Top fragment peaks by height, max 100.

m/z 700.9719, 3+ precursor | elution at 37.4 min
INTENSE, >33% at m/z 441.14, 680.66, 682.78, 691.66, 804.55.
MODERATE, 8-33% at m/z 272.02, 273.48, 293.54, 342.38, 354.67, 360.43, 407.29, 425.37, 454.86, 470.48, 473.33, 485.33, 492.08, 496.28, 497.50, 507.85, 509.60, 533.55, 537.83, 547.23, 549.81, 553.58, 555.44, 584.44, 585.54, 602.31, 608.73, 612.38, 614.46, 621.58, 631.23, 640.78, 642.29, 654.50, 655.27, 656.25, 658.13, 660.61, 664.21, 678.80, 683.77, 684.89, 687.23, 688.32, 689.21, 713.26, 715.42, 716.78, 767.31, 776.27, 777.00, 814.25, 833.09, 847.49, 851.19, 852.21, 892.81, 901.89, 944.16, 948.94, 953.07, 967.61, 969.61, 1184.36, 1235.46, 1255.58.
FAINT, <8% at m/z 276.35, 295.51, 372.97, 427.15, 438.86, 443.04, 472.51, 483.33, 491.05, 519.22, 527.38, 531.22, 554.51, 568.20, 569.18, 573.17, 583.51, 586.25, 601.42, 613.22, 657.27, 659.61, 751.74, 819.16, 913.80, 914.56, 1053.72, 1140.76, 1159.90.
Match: YATTIYFNC(+57.02)DTAEC(+71.04)TTR
P(correct): 0.35
Runners-up: -
Ions assigned: 680.66 (y5) | 967.61 (y8) | 621.58 (y10^2) | 833.09 (y13^2) | 969.61 (y16^2) | 913.80 (b15^2) | 776.27 (b13^2 or y12^2)

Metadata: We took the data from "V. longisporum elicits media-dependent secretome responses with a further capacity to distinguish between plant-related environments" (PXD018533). Organism: Verticillium longisporum. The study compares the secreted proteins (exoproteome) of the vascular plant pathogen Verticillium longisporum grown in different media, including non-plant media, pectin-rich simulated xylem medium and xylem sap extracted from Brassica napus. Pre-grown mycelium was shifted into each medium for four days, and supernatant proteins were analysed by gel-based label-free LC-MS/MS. Sample details: strain: Vl43; material: culture supernatant (exoproteome); medium: simulated xylem medium; time: 4 days in test medium after 4 days pre-culture. Protease used: trypsin. Data were collected with CID fragmentation on LTQ Orbitrap Velos. The fragment scans are low resolution (about ±0.5 m/z).